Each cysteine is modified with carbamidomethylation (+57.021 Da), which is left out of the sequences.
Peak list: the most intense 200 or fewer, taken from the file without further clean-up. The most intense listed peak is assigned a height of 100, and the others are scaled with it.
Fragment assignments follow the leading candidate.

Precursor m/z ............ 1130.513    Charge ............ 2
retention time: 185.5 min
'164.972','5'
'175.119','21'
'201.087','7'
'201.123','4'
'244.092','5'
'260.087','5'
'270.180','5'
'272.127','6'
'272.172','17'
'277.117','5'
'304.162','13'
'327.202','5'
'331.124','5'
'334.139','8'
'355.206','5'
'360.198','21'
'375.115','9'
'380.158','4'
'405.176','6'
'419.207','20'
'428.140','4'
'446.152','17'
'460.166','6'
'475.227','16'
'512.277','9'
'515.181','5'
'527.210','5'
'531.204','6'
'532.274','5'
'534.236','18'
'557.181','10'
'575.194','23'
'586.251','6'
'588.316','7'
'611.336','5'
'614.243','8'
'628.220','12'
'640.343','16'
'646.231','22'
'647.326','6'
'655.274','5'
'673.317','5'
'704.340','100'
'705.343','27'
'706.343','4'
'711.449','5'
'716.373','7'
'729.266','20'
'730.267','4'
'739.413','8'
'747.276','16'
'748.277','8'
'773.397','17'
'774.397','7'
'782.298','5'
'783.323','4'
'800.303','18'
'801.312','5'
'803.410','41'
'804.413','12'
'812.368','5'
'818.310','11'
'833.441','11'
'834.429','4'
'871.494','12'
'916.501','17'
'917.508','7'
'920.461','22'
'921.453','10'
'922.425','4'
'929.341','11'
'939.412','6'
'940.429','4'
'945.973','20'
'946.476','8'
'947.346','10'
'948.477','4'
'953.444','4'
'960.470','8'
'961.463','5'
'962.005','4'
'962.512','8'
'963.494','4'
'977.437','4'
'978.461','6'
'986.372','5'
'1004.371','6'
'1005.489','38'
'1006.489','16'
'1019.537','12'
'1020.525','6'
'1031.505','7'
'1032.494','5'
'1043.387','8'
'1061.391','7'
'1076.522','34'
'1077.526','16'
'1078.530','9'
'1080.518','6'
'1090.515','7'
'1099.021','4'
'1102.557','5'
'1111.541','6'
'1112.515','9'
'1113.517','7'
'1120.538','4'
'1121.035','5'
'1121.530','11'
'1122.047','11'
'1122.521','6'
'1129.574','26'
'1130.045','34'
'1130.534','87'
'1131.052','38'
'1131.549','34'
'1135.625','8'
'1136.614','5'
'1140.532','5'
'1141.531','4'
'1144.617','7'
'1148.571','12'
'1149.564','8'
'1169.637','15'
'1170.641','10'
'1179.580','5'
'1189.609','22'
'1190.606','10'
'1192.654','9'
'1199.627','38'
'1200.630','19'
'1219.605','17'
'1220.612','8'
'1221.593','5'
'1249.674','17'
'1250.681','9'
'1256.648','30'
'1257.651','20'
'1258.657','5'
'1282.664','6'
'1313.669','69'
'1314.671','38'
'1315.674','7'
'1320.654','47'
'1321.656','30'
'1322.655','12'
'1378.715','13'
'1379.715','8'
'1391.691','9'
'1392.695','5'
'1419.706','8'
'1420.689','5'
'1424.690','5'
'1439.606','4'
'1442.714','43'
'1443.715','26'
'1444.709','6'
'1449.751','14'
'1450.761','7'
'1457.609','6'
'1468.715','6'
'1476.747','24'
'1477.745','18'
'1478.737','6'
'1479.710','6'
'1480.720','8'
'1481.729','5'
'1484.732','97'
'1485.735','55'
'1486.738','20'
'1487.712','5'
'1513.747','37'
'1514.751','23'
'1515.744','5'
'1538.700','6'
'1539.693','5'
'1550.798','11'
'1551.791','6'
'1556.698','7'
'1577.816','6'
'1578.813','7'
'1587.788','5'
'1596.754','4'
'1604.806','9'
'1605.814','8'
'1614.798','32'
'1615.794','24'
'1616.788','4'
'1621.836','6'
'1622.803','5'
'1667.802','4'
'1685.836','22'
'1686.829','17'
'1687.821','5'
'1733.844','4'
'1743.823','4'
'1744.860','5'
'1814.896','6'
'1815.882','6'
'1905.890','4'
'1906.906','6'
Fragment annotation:
ion	m/z
y1	175.119
int. AE	201.087
int. GDA	244.092
b3	260.087
int. LVG	270.180
int. AEA	272.127
y2	272.172
int. SGDA	331.124
b4	375.115
y3	419.207
b5-H2O	428.140
b5	446.152
y4	534.236
b6-H2O	557.181
b6	575.194
b7-H2O	628.220
y6-CH4SO	640.343
b7	646.231
y5	647.326
y6	704.340
y6 M+1	705.343
y6 M+2	706.343
b8-H2O	729.266
b8-H2O M+1	730.267
y7-CH4SO	739.413
b8	747.276
b8 M+1	748.277
b9-H2O	800.303
b9-H2O M+1	801.312
y7	803.410
y7 M+1	804.413
b9	818.310
y8	916.501
y8 M+1	917.508
b10-H2O	929.341
b11-H2O	986.372
b11	1004.371
b12-H2O	1043.387
y10-CH4SO	1135.625
y11-CH4SO	1192.654
y10	1199.627
y10 M+1	1200.630
y12-CH4SO	1249.674
y12-CH4SO M+1	1250.681
y11	1256.648
y11 M+1	1257.651
y11 M+2	1258.657
y12	1313.669
y12 M+1	1314.671
y12 M+2	1315.674
y13-CH4SO	1378.715
y13-CH4SO M+1	1379.715
y13-H2O	1424.690
b15-H2O	1439.606
y13	1442.714
y13 M+1	1443.715
y13 M+2	1444.709
y14-CH4SO	1449.751
y14-CH4SO M+1	1450.761
b15	1457.609
y14	1513.747
y14 M+1	1514.751
y14 M+2	1515.744
y15-CH4SO	1550.798
y15-CH4SO M+1	1551.791
b16	1556.698
y15	1614.798
y15 M+1	1615.794
y15 M+2	1616.788
y16-CH4SO	1621.836
y16	1685.836
y16 M+1	1686.829
y16 M+2	1687.821
y17	1814.896
Leading candidate: DSGDAEATAEGGPWLVGLDM(ox)PR [confident, 99%]
Modified residues: oxidation on M20
Formula: C95H146N26O36S
Monoisotopic mass: 2259.0114 Da
Intensity explained: 45%
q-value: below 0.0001
Neutral mass: 2259.011 Da

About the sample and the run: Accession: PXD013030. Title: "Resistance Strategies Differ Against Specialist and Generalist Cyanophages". Conditions of this sample: organism: Synechococcus; treatment: cyanophage infection. Proteins were cut into peptides with trypsin. How were the spectra acquired? On Q Exactive, using HCD.